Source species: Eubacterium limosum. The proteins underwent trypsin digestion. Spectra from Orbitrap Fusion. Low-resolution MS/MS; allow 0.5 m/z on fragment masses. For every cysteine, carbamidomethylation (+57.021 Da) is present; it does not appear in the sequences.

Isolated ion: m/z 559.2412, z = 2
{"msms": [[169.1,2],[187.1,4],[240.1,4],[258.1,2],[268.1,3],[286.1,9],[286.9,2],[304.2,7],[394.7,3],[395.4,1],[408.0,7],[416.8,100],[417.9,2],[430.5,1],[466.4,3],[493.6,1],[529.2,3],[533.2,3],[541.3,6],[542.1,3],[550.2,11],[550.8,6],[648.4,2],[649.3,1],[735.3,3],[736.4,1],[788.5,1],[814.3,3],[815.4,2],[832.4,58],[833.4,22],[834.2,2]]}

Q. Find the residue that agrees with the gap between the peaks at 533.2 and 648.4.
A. The difference is 115.2, which corresponds to aspartate (D), residue mass 115.0.

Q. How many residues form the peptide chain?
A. The peptide is 10 residues long.

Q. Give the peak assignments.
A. 304.2 = y2+ | 533.2 = y4+ | 648.4 = y5+ | 735.3 = y6+ | 832.4 = y7+ | 416.8 = y7++ | 466.4 = y8++ | 187.1 = b2+ | 286.1 = b3+ | 169.1 = b2-H2O+ | 268.1 = b3-H2O+ | 258.1 = a3+ | 550.2 = parent-H2O++ | 649.3 = y5+ iso1 | 736.4 = y6+ iso1 | 833.4 = y7+ iso1

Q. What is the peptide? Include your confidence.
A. EGVPSDNDER (99%)

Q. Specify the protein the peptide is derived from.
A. Carbon monoxide dehydrogenase (acsE, A0A0U3EME7), residues 131 to 140.

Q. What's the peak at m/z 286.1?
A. That's b3+ at m/z 286.1, in other words the first 3 residues (EGV), charge 1+.